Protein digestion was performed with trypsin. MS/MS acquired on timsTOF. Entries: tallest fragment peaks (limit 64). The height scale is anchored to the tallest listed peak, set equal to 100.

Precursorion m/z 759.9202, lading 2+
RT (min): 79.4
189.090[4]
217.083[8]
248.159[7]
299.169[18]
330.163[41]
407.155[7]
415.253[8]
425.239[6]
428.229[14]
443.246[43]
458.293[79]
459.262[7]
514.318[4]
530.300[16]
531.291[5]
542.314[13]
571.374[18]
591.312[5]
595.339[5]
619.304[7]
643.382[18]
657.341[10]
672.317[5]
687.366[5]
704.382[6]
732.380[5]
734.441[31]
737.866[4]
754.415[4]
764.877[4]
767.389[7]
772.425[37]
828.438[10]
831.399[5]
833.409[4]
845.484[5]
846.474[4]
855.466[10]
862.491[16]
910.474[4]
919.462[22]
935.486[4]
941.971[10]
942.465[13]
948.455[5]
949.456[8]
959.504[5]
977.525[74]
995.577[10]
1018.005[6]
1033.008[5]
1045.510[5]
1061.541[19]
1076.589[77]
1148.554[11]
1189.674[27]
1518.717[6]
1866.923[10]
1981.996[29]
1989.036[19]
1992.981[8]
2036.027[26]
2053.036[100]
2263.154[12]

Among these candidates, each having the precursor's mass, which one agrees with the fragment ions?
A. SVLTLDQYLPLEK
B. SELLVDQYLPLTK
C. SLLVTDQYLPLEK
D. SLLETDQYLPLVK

The answer is SELLVDQYLPLTK, option B. A count of matched b and y ions gives 1 for A, 16 for B, 1 for C and 2 for D.

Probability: 99%
Peak annotations: y2 at 248.159; y4 at 458.293; y5 at 571.374; y6 at 734.441; y7 at 862.491; y8 at 977.525; y9 at 1076.589; y10 at 1189.674; y10^2+ at 595.339; b2 at 217.083; b3 at 330.163; b4 at 443.246; b5 at 542.314; b6 at 657.341; b8 at 948.455; b9 at 1061.541; y8-H2O at 959.504; b4-H2O at 425.239; b7-H2O at 767.389; a4 at 415.253; a5 at 514.318; internal DQY at 407.155